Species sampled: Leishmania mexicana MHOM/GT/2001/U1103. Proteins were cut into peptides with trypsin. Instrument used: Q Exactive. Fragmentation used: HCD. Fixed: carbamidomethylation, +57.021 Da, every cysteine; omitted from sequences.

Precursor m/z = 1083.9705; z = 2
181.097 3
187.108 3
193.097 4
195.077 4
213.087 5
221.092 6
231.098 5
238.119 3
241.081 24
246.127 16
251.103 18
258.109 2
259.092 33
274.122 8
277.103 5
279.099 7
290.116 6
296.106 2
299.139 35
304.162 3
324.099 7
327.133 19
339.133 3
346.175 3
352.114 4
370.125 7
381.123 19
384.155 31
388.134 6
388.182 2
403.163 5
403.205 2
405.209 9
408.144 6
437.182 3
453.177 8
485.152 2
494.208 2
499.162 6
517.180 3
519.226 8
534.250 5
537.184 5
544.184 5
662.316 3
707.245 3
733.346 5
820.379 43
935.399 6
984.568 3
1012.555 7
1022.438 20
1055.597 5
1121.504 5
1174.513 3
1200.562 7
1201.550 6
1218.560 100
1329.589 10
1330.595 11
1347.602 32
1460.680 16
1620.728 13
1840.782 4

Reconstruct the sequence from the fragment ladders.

Precursor m/z 1083.9705 at 2+ works out to 2165.926 Da neutral mass.

y series, C-terminal end first, starting from the mass of water plus a proton (19.018):
y2 304.162: +285.144 = perhaps E + R, or V + W (order unknown)
y3 405.209: +101.047 = T
y4 534.250: +129.041 = E
y5 662.316: +128.066 = Q
y6 733.346: +71.030 = A
y7 820.379: +87.033 = S
y8 935.399: +115.020 = D
y9 1022.438: +87.039 = S
y10 1121.504: +99.066 = V
y11 1218.560: +97.056 = P
y12 1347.602: +129.042 = E
y13 1460.680: +113.078 = L/I
y14 1620.728: +160.048 = C(+57.02)
Last y ion to whole peptide (MH+): 546.21 = a gap, left open

b ladder from the N-terminus, baseline proton = 1.007:
b2 327.133: +326.126 = perhaps Y + Y
b3 384.155: +57.022 = G
b5 707.245: +323.090 = perhaps C(+57.02) + Y (order unknown)

The complement of y 1620.728 lies 163.06 from b 384.155: Y

From these steps alone: [326.126]GYCLEPVSDSAQET[285.144]. Read L as L or I.

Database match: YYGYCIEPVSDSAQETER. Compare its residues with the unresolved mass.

326.126: YY, 326.127 by calculation
285.144: ER, 285.144 by calculation
Whole peptide: calculated 2165.921 Da, measured 2165.926.

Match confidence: secure
Assignments: 187.108 = internal VS, 193.097 = internal YG-CO, 213.087 = internal ET-H2O, 221.092 = internal YG, 231.098 = internal ET, 246.127 = internal CI-CO, 258.109 = internal QE, 274.122 = internal CI, 296.106 = internal YC-CO, 299.139 = a2, 304.162 = y2, 324.099 = internal YC, 327.133 = b2, 381.123 = internal GYC, 384.155 = b3, 388.182 = y3-NH3, 403.163 = internal CIE, 405.209 = y3, 437.182 = internal YCI, 494.208 = internal GYCI, 534.250 = y4, 544.184 = internal YGYC, 662.316 = y5, 707.245 = b5, 733.346 = y6, 820.379 = y7, 935.399 = y8, 1022.438 = y9, 1121.504 = y10, 1218.560 = y11, 1329.589 = y12-H2O, 1330.595 = y12-H2O iso1, 1347.602 = y12, 1460.680 = y13, 1620.728 = y14, 1840.782 = y16